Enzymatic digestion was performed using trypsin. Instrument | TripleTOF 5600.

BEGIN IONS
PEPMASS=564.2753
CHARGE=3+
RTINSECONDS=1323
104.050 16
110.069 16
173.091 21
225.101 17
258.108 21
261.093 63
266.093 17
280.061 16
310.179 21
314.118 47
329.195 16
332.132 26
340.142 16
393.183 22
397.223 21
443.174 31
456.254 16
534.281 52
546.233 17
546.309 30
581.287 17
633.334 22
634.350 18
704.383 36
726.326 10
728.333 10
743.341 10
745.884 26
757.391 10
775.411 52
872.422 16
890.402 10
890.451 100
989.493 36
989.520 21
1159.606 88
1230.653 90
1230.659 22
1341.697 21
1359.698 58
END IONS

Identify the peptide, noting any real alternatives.
EAMEAGLVDAAVHSYK [very strong, 99%]

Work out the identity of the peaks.
104.050 imm(M), 110.069 imm(H), 173.091 a2, 225.101 internal HS, 258.108 internal EAG, 261.093 internal ME, 310.179 y2, 314.118 b3-H2O, 332.132 b3, 633.334 y5, 704.383 y6, 745.884 y14(2+), 757.391 y7-H2O, 775.411 y7, 872.422 y8-H2O, 890.451 y8, 989.493 y9, 1159.606 y11, 1230.653 y12, 1341.697 y13-H2O, 1359.698 y13

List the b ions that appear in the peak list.
b3.